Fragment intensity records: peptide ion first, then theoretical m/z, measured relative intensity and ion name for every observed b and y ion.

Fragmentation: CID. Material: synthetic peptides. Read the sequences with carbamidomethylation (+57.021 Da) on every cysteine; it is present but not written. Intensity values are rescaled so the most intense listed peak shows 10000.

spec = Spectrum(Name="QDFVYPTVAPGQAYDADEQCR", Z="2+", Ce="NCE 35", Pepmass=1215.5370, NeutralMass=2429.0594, peak_list=[
    (391.161, 361, "b3"),
    (463.208, 181, "y3"),
    (490.230, 381, "b4"),
    (592.251, 588, "y4"),
    (653.293, 897, "b5"),
    (707.278, 552, "y5"),
    (740.810, 70, "y13 2+"),
    (750.346, 74, "b6"),
    (778.315, 1129, "y6"),
    (790.344, 22, "y14 2+"),
    (851.393, 72, "b7"),
    (889.394, 2329, "y16 2+"),
    (893.342, 773, "y7"),
    (950.462, 1544, "b8"),
    (970.926, 3225, "y17 2+"),
    (1020.460, 205, "y18 2+"),
    (1021.499, 2302, "b9"),
    (1056.405, 749, "y8"),
    (1118.552, 70, "b10"),
    (1127.442, 755, "y9"),
    (1175.573, 80, "b11"),
    (1255.501, 158, "y10"),
    (1303.632, 210, "b12"),
    (1312.522, 588, "y11"),
    (1374.669, 257, "b13"),
    (1409.575, 10000, "y12"),
    (1480.612, 6660, "y13"),
    (1537.732, 125, "b14"),
    (1579.681, 475, "y14"),
    (1652.759, 246, "b15"),
    (1680.728, 198, "y15"),
    (1723.796, 146, "b16"),
    (1777.781, 4673, "y16"),
    (1838.823, 96, "b17"),
    (1940.844, 756, "y17"),
    (1967.866, 37, "b18")
])

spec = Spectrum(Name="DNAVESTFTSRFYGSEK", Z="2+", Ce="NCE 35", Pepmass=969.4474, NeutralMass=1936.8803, peak_list=[
    (276.155, 94, "y2"),
    (301.114, 984, "b3"),
    (363.187, 328, "y3"),
    (400.183, 770, "b4"),
    (420.209, 2147, "y4"),
    (487.241, 33, "y8 2+"),
    (529.225, 901, "b5"),
    (537.764, 104, "y9 2+"),
    (583.272, 1897, "y5"),
    (611.299, 271, "y10 2+"),
    (616.257, 212, "b6"),
    (661.822, 168, "y11 2+"),
    (678.315, 323, "b12 2+"),
    (705.338, 3313, "y12 2+"),
    (717.305, 347, "b7"),
    (730.341, 2366, "y6"),
    (759.847, 347, "b13 2+"),
    (769.860, 2952, "y13 2+"),
    (788.357, 1318, "b14 2+"),
    (819.394, 3091, "y14 2+"),
    (831.873, 407, "b15 2+"),
    (854.912, 2842, "y15 2+"),
    (864.373, 624, "b8"),
    (886.442, 2141, "y7"),
    (896.395, 875, "b16 2+"),
    (911.934, 10000, "y16 2+"),
    (973.474, 493, "y8"),
    (1052.453, 97, "b10"),
    (1074.521, 3484, "y9"),
    (1208.554, 2003, "b11"),
    (1221.590, 4026, "y10"),
    (1322.638, 2439, "y11"),
    (1355.623, 2644, "b12"),
    (1409.670, 5010, "y12"),
    (1518.686, 3286, "b13"),
    (1538.712, 3787, "y13"),
    (1575.707, 1242, "b14"),
    (1637.781, 585, "y14"),
    (1662.740, 1236, "b15"),
    (1708.818, 114, "y15"),
    (1791.782, 1622, "b16")
])

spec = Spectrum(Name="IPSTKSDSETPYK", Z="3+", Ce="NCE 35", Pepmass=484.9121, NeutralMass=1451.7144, peak_list=[
    (147.113, 38, "y1"),
    (204.118, 12, "y3 2+"),
    (211.144, 560, "b2"),
    (254.642, 21, "y4 2+"),
    (264.163, 6, "b5 2+"),
    (298.176, 31, "b3"),
    (307.679, 17, "b6 2+"),
    (310.176, 20, "y2"),
    (319.163, 7, "y5 2+"),
    (362.679, 79, "y6 2+"),
    (365.193, 243, "b7 2+"),
    (399.224, 69, "b4"),
    (407.229, 233, "y3"),
    (408.709, 56, "b8 2+"),
    (420.193, 161, "y7 2+"),
    (463.709, 115, "y8 2+"),
    (473.230, 651, "b9 2+"),
    (508.277, 254, "y4"),
    (523.754, 68, "b10 2+"),
    (527.319, 147, "b5"),
    (527.756, 147, "y9 2+"),
    (572.280, 19, "b11 2+"),
    (578.280, 251, "y10 2+"),
    (614.351, 86, "b6"),
    (621.796, 6940, "y11 2+"),
    (637.319, 104, "y5"),
    (653.812, 103, "b12 2+"),
    (670.322, 10000, "y12 2+"),
    (724.351, 346, "y6"),
    (729.378, 21, "b7"),
    (816.410, 4, "b8"),
    (839.378, 61, "y7"),
    (926.410, 143, "y8"),
    (945.452, 5, "b9"),
    (1046.500, 19, "b10"),
    (1054.505, 17, "y9"),
    (1143.553, 2, "b11"),
    (1155.553, 6, "y10")
])

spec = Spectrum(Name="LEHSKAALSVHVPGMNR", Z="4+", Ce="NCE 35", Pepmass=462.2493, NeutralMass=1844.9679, peak_list=[
    (145.085, 20, "y2 2+"),
    (175.119, 208, "y1"),
    (199.111, 428, "b5 3+"),
    (210.605, 25, "y3 2+"),
    (234.116, 63, "b4 2+"),
    (239.116, 389, "y4 2+"),
    (243.134, 569, "b2"),
    (246.470, 22, "b7 3+"),
    (270.806, 98, "y7 3+"),
    (284.164, 1091, "b8 3+"),
    (287.642, 10000, "y5 2+"),
    (298.164, 309, "b5 2+"),
    (332.840, 122, "y9 3+"),
    (337.176, 872, "y6 2+"),
    (346.198, 52, "b10 3+"),
    (369.201, 584, "b7 2+"),
    (370.534, 310, "y10 3+"),
    (380.193, 377, "b3"),
    (391.884, 3918, "b11 3+"),
    (394.213, 265, "y11 3+"),
    (417.892, 512, "y12 3+"),
    (420.202, 886, "y3"),
    (424.907, 5225, "b12 3+"),
    (425.743, 1847, "b8 2+"),
    (455.240, 162, "y8 2+"),
    (457.258, 634, "b13 3+"),
    (467.225, 453, "b4"),
    (469.259, 55, "b9 2+"),
    (476.265, 141, "b14 3+"),
    (477.224, 1505, "y4"),
    (489.601, 427, "y14 3+"),
    (498.756, 883, "y9 2+"),
    (519.945, 204, "b15 3+"),
    (535.288, 3838, "y15 3+"),
    (555.298, 1236, "y10 2+"),
    (574.277, 7310, "y5"),
    (578.302, 2448, "y16 3+"),
    (587.322, 6792, "b11 2+"),
    (590.816, 322, "y11 2+"),
    (595.320, 270, "b5"),
    (626.335, 435, "y12 2+"),
    (636.857, 8086, "b12 2+"),
    (666.357, 100, "b6"),
    (673.345, 233, "y6"),
    (685.383, 80, "b13 2+"),
    (690.382, 38, "y13 2+"),
    (713.894, 97, "b14 2+"),
    (737.394, 179, "b7"),
    (779.414, 86, "b15 2+"),
    (802.428, 38, "y15 2+"),
    (810.404, 116, "y7"),
    (850.478, 92, "b8"),
    (909.472, 9, "y8"),
    (937.510, 10, "b9"),
    (1036.579, 55, "b10")
])

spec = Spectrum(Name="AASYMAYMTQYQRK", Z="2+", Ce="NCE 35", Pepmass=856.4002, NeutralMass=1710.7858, peak_list=[
    (303.214, 791, "y2"),
    (393.177, 348, "b4"),
    (431.272, 1212, "y3"),
    (524.217, 714, "b5"),
    (559.277, 399, "y8 2+"),
    (594.336, 3967, "y4"),
    (594.795, 3967, "y9 2+"),
    (595.254, 1697, "b6"),
    (660.315, 2108, "y10 2+"),
    (722.394, 3022, "y5"),
    (741.847, 2588, "y11 2+"),
    (758.318, 878, "b7"),
    (783.347, 640, "b13 2+"),
    (785.363, 5591, "y12 2+"),
    (820.882, 1348, "y13 2+"),
    (823.442, 7842, "y6"),
    (889.358, 632, "b8"),
    (954.483, 8096, "y7"),
    (990.406, 565, "b9"),
    (1117.546, 10000, "y8"),
    (1118.464, 3711, "b10"),
    (1188.583, 7729, "y9"),
    (1281.528, 376, "b11"),
    (1319.624, 3125, "y10"),
    (1409.586, 369, "b12"),
    (1482.687, 242, "y11"),
    (1565.688, 654, "b13"),
    (1569.719, 235, "y12")
])

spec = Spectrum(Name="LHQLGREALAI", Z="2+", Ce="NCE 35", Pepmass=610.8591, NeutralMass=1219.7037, peak_list=[
    (203.139, 141, "y2"),
    (251.150, 1257, "b2"),
    (275.161, 4, "b5 2+"),
    (316.223, 61, "y3"),
    (336.706, 3, "y6 2+"),
    (353.211, 12, "b6 2+"),
    (365.216, 9, "y7 2+"),
    (379.209, 604, "b3"),
    (387.260, 14, "y4"),
    (417.733, 61, "b7 2+"),
    (453.251, 1294, "b8 2+"),
    (492.293, 315, "b4"),
    (509.793, 4539, "b9 2+"),
    (516.303, 99, "y5"),
    (545.312, 10000, "b10 2+"),
    (549.314, 65, "b5"),
    (554.317, 1102, "y10 2+"),
    (672.404, 94, "y6"),
    (705.415, 68, "b6"),
    (729.425, 660, "y7"),
    (834.458, 105, "b7"),
    (842.509, 739, "y8"),
    (905.495, 409, "b8"),
    (970.568, 1687, "y9"),
    (1018.579, 461, "b9"),
    (1089.616, 293, "b10"),
    (1107.627, 37, "y10")
])

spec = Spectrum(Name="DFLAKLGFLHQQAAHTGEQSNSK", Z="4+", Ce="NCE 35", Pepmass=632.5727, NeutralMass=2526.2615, peak_list=[
    (218.114, 93, "y4 2+"),
    (234.145, 209, "y2"),
    (263.103, 3083, "b2"),
    (282.143, 55, "y5 2+"),
    (288.163, 120, "b5 2+"),
    (329.821, 111, "y9 3+"),
    (344.705, 23, "b6 2+"),
    (346.664, 173, "y6 2+"),
    (348.188, 330, "y3"),
    (353.500, 13, "y10 3+"),
    (376.187, 2352, "b3"),
    (377.179, 608, "y11 3+"),
    (381.550, 211, "b10 3+"),
    (419.865, 96, "y12 3+"),
    (424.236, 76, "b11 3+"),
    (425.699, 1674, "y8 2+"),
    (435.220, 599, "y4"),
    (447.224, 1204, "b4"),
    (462.552, 133, "y13 3+"),
    (490.602, 222, "b13 3+"),
    (494.228, 626, "y9 2+"),
    (508.238, 2157, "y14 3+"),
    (514.281, 191, "b14 3+"),
    (559.967, 1351, "b15 3+"),
    (565.265, 559, "y11 2+"),
    (571.821, 2101, "b10 2+"),
    (575.319, 554, "b5"),
    (593.649, 2617, "b16 3+"),
    (594.955, 1525, "y16 3+"),
    (612.657, 1781, "b17 3+"),
    (613.963, 4946, "y17 3+"),
    (635.851, 23, "b11 2+"),
    (651.657, 4351, "y18 3+"),
    (655.671, 1204, "b18 3+"),
    (688.403, 5659, "b6"),
    (692.321, 1060, "y6"),
    (693.324, 2129, "y13 2+"),
    (694.356, 5649, "y19 3+"),
    (698.357, 934, "b19 3+"),
    (699.880, 750, "b12 2+"),
    (718.035, 10000, "y20 3+"),
    (727.368, 606, "b20 3+"),
    (735.399, 797, "b13 2+"),
    (745.424, 400, "b7"),
    (749.342, 7246, "y7"),
    (755.729, 9233, "y21 3+"),
    (761.853, 2827, "y14 2+"),
    (765.382, 589, "b21 3+"),
    (770.917, 2537, "b14 2+"),
    (794.393, 1741, "b22 3+"),
    (804.752, 255, "y22 3+"),
    (818.395, 552, "y15 2+"),
    (839.447, 3604, "b15 2+"),
    (850.390, 2729, "y8"),
    (889.970, 85, "b16 2+"),
    (891.930, 195, "y16 2+"),
    (892.493, 981, "b8"),
    (918.481, 76, "b17 2+"),
    (920.440, 1608, "y17 2+"),
    (976.982, 521, "y18 2+"),
    (987.449, 431, "y9"),
    (1005.577, 1339, "b9"),
    (1041.030, 119, "y19 2+"),
    (1047.032, 148, "b19 2+"),
    (1058.486, 104, "y10"),
    (1090.548, 215, "b20 2+"),
    (1129.523, 64, "y11"),
    (1142.636, 173, "b10"),
    (1469.790, 21, "b13")
])

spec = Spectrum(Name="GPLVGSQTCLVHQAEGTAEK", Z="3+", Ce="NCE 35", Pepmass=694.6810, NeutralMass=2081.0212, peak_list=[
    (253.134, 9, "y5 2+"),
    (268.166, 436, "b3"),
    (276.155, 24, "y2"),
    (347.193, 83, "y3"),
    (353.174, 27, "y7 2+"),
    (367.234, 500, "b4"),
    (417.204, 39, "y8 2+"),
    (424.255, 131, "b5"),
    (448.240, 46, "y4"),
    (485.733, 305, "y9 2+"),
    (505.262, 104, "y5"),
    (511.287, 102, "b6"),
    (535.267, 107, "y10 2+"),
    (591.809, 138, "y11 2+"),
    (625.322, 54, "b12 2+"),
    (634.304, 123, "y6"),
    (639.346, 125, "b7"),
    (671.825, 387, "y12 2+"),
    (689.351, 14, "b13 2+"),
    (705.341, 152, "y7"),
    (722.348, 602, "y13 2+"),
    (724.869, 73, "b14 2+"),
    (740.394, 129, "b8"),
    (786.378, 549, "y14 2+"),
    (817.901, 51, "b16 2+"),
    (829.894, 1653, "y15 2+"),
    (833.400, 318, "y8"),
    (858.404, 10000, "y16 2+"),
    (868.425, 136, "b17 2+"),
    (900.424, 102, "b9"),
    (903.944, 57, "b18 2+"),
    (907.939, 4397, "y17 2+"),
    (964.481, 1344, "y18 2+"),
    (968.465, 138, "b19 2+"),
    (970.459, 184, "y9"),
    (1013.508, 81, "b10"),
    (1069.527, 31, "y10"),
    (1112.577, 80, "b11"),
    (1342.642, 20, "y12"),
    (1443.690, 6, "y13")
])

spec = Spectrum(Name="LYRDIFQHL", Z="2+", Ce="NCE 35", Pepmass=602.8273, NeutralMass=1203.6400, peak_list=[
    (269.161, 2081, "y2"),
    (277.155, 37, "b2"),
    (329.190, 17, "y5 2+"),
    (331.187, 24, "b5 2+"),
    (397.219, 185, "y3"),
    (433.256, 434, "b3"),
    (464.754, 322, "y7 2+"),
    (468.751, 175, "b7 2+"),
    (537.280, 10000, "b8 2+"),
    (544.288, 911, "y4"),
    (546.285, 7905, "y8 2+"),
    (548.283, 1259, "b4"),
    (657.372, 510, "y5"),
    (661.367, 1025, "b5"),
    (772.399, 430, "y6"),
    (808.435, 1700, "b6"),
    (928.500, 204, "y7"),
    (936.494, 7754, "b7"),
    (1073.553, 225, "b8"),
    (1091.563, 97, "y8")
])

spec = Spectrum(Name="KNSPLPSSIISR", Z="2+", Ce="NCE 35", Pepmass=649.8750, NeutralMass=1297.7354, peak_list=[
    (243.145, 934, "b2"),
    (262.151, 240, "y2"),
    (330.177, 779, "b3"),
    (375.235, 427, "y3"),
    (380.222, 615, "y7 2+"),
    (427.230, 74, "b4"),
    (436.764, 148, "y8 2+"),
    (485.290, 1125, "y9 2+"),
    (488.319, 184, "y4"),
    (528.806, 464, "y10 2+"),
    (540.314, 804, "b5"),
    (575.351, 339, "y5"),
    (585.828, 259, "y11 2+"),
    (637.367, 113, "b6"),
    (662.383, 436, "y6"),
    (724.399, 186, "b7"),
    (759.436, 9360, "y7"),
    (811.431, 76, "b8"),
    (872.520, 938, "y8"),
    (924.515, 301, "b9"),
    (969.573, 10000, "y9"),
    (1037.599, 419, "b10"),
    (1056.605, 5527, "y10"),
    (1124.631, 299, "b11"),
    (1170.648, 5200, "y11")
])

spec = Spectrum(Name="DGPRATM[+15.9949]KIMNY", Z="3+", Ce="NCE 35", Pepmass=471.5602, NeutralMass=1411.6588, peak_list=[
    (173.056, 1556, "b2"),
    (182.081, 10000, "y1"),
    (213.608, 337, "b4 2+"),
    (249.127, 555, "b5 2+"),
    (270.108, 194, "b3"),
    (296.124, 5889, "y2"),
    (299.651, 4221, "b6 2+"),
    (334.675, 477, "y5 2+"),
    (373.169, 2014, "b7 2+"),
    (408.193, 3635, "y6 2+"),
    (426.210, 2218, "b4"),
    (437.216, 1138, "b8 2+"),
    (458.717, 1092, "y7 2+"),
    (493.758, 2372, "b9 2+"),
    (494.236, 2372, "y8 2+"),
    (497.247, 1323, "b5"),
    (540.249, 1699, "y4"),
    (572.286, 956, "y9 2+"),
    (598.294, 8560, "b6"),
    (620.812, 8843, "y10 2+"),
    (649.323, 1057, "y11 2+"),
    (668.344, 1775, "y5"),
    (745.330, 761, "b7"),
    (815.379, 2257, "y6"),
    (873.425, 98, "b8"),
    (916.427, 155, "y7"),
    (986.509, 12, "b9"),
    (987.464, 40, "y8")
])

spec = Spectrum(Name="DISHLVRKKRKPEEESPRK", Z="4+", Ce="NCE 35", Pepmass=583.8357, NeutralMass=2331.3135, peak_list=[
    (163.104, 1, "y4 3+"),
    (200.637, 11, "y3 2+"),
    (227.108, 14, "b4 2+"),
    (229.118, 334, "b2"),
    (244.153, 84, "y4 2+"),
    (249.133, 18, "y6 3+"),
    (274.492, 11, "b7 3+"),
    (283.650, 1, "b5 2+"),
    (303.214, 21, "y2"),
    (308.674, 41, "y5 2+"),
    (316.150, 70, "b3"),
    (324.498, 14, "y8 3+"),
    (333.184, 8, "b6 2+"),
    (367.196, 10, "y9 3+"),
    (400.267, 141, "y3"),
    (411.923, 123, "b10 3+"),
    (419.230, 20, "y10 3+"),
    (437.717, 33, "y7 2+"),
    (453.209, 117, "b4"),
    (454.621, 116, "b11 3+"),
    (486.243, 202, "y8 2+"),
    (487.299, 410, "y4"),
    (566.293, 219, "b5"),
    (573.000, 192, "b14 3+"),
    (616.341, 1033, "y5"),
    (617.381, 306, "b10 2+"),
    (645.025, 188, "b16 3+"),
    (665.362, 94, "b6"),
    (677.376, 94, "b17 3+"),
    (681.428, 158, "b11 2+"),
    (692.389, 489, "y11 2+"),
    (702.075, 10000, "y17 3+"),
    (729.410, 297, "b18 3+"),
    (729.954, 297, "b12 2+"),
    (739.769, 92, "y18 3+"),
    (745.384, 699, "y6"),
    (756.436, 346, "y12 2+"),
    (794.476, 326, "b13 2+"),
    (821.463, 23, "b7"),
    (834.487, 23, "y13 2+"),
    (858.997, 209, "b14 2+"),
    (874.427, 29, "y7"),
    (884.021, 17, "y14 2+"),
    (923.518, 174, "b15 2+"),
    (940.563, 9, "y15 2+"),
    (949.558, 35, "b8"),
    (967.034, 10, "b16 2+"),
    (971.479, 147, "y8"),
    (1009.093, 2, "y16 2+"),
    (1015.561, 5, "b17 2+"),
    (1052.609, 1, "y17 2+"),
    (1077.653, 6, "b9"),
    (1093.611, 1, "b18 2+"),
    (1099.574, 28, "y9"),
    (1233.754, 1, "b10"),
    (1458.902, 1, "b12")
])

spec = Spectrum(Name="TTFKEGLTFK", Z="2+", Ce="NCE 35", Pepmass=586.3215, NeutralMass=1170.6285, peak_list=[
    (203.103, 716, "b2"),
    (283.171, 27, "y5 2+"),
    (294.181, 933, "y2"),
    (304.158, 7, "b5 2+"),
    (350.171, 158, "b3"),
    (389.211, 25, "b7 2+"),
    (395.229, 1236, "y3"),
    (411.740, 511, "y7 2+"),
    (478.266, 406, "b4"),
    (485.274, 10000, "y8 2+"),
    (508.313, 257, "y4"),
    (513.269, 115, "b9 2+"),
    (535.798, 2289, "y9 2+"),
    (565.334, 3633, "y5"),
    (607.309, 1000, "b5"),
    (664.330, 194, "b6"),
    (694.377, 6460, "y6"),
    (777.414, 802, "b7"),
    (822.472, 4429, "y7"),
    (878.462, 1017, "b8"),
    (969.540, 5752, "y8"),
    (1025.530, 1266, "b9"),
    (1070.588, 83, "y9")
])